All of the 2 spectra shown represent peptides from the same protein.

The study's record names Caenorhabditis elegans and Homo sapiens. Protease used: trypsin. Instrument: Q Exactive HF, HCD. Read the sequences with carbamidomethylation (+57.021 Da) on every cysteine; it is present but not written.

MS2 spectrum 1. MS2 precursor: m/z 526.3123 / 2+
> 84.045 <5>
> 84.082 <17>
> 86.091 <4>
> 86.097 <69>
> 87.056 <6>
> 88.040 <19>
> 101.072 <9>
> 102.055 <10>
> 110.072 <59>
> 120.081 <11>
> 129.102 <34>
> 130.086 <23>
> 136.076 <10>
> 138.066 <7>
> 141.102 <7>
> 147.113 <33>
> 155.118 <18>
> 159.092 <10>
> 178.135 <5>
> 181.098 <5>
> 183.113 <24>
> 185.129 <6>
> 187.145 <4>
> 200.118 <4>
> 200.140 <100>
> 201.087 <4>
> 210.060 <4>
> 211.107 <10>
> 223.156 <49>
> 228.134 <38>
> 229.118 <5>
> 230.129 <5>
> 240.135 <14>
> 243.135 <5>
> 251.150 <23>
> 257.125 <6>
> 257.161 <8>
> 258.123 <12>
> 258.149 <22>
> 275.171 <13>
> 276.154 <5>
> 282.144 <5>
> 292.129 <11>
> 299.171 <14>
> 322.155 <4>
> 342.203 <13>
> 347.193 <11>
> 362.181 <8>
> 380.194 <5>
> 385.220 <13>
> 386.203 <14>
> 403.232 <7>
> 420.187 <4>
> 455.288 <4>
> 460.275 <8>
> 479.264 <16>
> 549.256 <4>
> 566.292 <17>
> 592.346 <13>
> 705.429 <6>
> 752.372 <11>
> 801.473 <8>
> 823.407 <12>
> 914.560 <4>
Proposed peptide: HIEVILAEK
Certainty: 0.99
Peak annotations:
> 84.045 <5> (immonium E-H2O)
> 84.082 <17> (immonium K-NH3)
> 86.091 <4> (?)
> 86.097 <69> (immonium L/I)
> 87.056 <6> (?)
> 88.040 <19> (?)
> 101.072 <9> (?)
> 102.055 <10> (immonium E)
> 110.072 <59> (immonium H)
> 120.081 <11> (?)
> 129.102 <34> (y1-H2O)
> 130.086 <23> (y1-NH3)
> 136.076 <10> (?)
> 138.066 <7> (?)
> 141.102 <7> (?)
> 147.113 <33> (y1)
> 155.118 <18> (?)
> 159.092 <10> (?)
> 178.135 <5> (?)
> 181.098 <5> (?)
> 183.113 <24> (?)
> 185.129 <6> (internal-LA)
> 187.145 <4> (?)
> 200.118 <4> (?)
> 200.140 <100> (?)
> 201.087 <4> (internal-AE)
> 210.060 <4> (?)
> 211.107 <10> (internal-EV-H2O)
> 223.156 <49> (a2)
> 228.134 <38> (?)
> 229.118 <5> (internal-EV)
> 230.129 <5> (?)
> 240.135 <14> (b4++)
> 243.135 <5> (internal-IE)
> 251.150 <23> (b2)
> 257.125 <6> (?)
> 257.161 <8> (?)
> 258.123 <12> (?)
> 258.149 <22> (?)
> 275.171 <13> (?)
> 276.154 <5> (y2)
> 282.144 <5> (?)
> 292.129 <11> (?)
> 299.171 <14> (?)
> 322.155 <4> (?)
> 342.203 <13> (internal-IEV)
> 347.193 <11> (y3)
> 362.181 <8> (b3-H2O)
> 380.194 <5> (b3)
> 385.220 <13> (?)
> 386.203 <14> (?)
> 403.232 <7> (?)
> 420.187 <4> (?)
> 455.288 <4> (internal-IEVI)
> 460.275 <8> (y4)
> 479.264 <16> (b4)
> 549.256 <4> (?)
> 566.292 <17> (?)
> 592.346 <13> (b5)
> 705.429 <6> (b6)
> 752.372 <11> (?)
> 801.473 <8> (y7)
> 823.407 <12> (?)
> 914.560 <4> (y8)

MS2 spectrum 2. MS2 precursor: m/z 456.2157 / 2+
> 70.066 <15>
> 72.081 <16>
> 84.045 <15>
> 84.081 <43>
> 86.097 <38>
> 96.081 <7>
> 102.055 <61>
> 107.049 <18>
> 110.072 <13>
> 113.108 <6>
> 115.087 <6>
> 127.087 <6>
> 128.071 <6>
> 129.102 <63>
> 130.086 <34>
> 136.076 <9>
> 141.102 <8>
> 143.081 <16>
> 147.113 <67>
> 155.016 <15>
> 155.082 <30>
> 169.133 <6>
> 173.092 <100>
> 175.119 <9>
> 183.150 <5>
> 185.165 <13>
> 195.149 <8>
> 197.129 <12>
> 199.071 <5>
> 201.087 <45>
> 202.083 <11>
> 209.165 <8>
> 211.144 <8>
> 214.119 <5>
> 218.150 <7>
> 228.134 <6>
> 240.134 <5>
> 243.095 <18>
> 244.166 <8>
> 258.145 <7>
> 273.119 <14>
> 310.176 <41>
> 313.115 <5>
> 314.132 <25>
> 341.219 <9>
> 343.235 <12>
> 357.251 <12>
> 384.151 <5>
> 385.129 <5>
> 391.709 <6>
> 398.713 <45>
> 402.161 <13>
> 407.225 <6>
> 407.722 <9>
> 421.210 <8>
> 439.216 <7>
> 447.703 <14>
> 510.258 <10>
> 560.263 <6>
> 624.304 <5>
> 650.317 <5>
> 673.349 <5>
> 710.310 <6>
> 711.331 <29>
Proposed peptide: AESNAEYK
Certainty: 0.90
Peak annotations:
> 70.066 <15> (?)
> 72.081 <16> (?)
> 84.045 <15> (immonium E-H2O)
> 84.081 <43> (immonium K-NH3)
> 86.097 <38> (?)
> 96.081 <7> (?)
> 102.055 <61> (immonium E)
> 107.049 <18> (?)
> 110.072 <13> (?)
> 113.108 <6> (?)
> 115.087 <6> (?)
> 127.087 <6> (?)
> 128.071 <6> (?)
> 129.102 <63> (y1-H2O)
> 130.086 <34> (y1-NH3)
> 136.076 <9> (immonium Y)
> 141.102 <8> (?)
> 143.081 <16> (?)
> 147.113 <67> (y1)
> 155.016 <15> (?)
> 155.082 <30> (?)
> 169.133 <6> (?)
> 173.092 <100> (a2)
> 175.119 <9> (?)
> 183.150 <5> (?)
> 185.165 <13> (?)
> 195.149 <8> (?)
> 197.129 <12> (?)
> 199.071 <5> (?)
> 201.087 <45> (b2)
> 202.083 <11> (?)
> 209.165 <8> (?)
> 211.144 <8> (?)
> 214.119 <5> (?)
> 218.150 <7> (?)
> 228.134 <6> (?)
> 240.134 <5> (?)
> 243.095 <18> (?)
> 244.166 <8> (?)
> 258.145 <7> (?)
> 273.119 <14> (internal-SNA)
> 310.176 <41> (y2)
> 313.115 <5> (?)
> 314.132 <25> (?)
> 341.219 <9> (?)
> 343.235 <12> (?)
> 357.251 <12> (?)
> 384.151 <5> (b4-H2O)
> 385.129 <5> (?)
> 391.709 <6> (?)
> 398.713 <45> (?)
> 402.161 <13> (b4)
> 407.225 <6> (?)
> 407.722 <9> (?)
> 421.210 <8> (y3-H2O)
> 439.216 <7> (y3)
> 447.703 <14> (?)
> 510.258 <10> (y4)
> 560.263 <6> (?)
> 624.304 <5> (y5)
> 650.317 <5> (?)
> 673.349 <5> (?)
> 710.310 <6> (?)
> 711.331 <29> (y6)

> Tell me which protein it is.
Large ribosomal subunit protein uL22 (rpl-17, Q9BL19, Caenorhabditis elegans).

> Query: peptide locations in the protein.
AESNAEYK (100-107), HIEVILAEK (147-155).

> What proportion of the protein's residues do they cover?
Out of 187 residues, 17; that is 9%.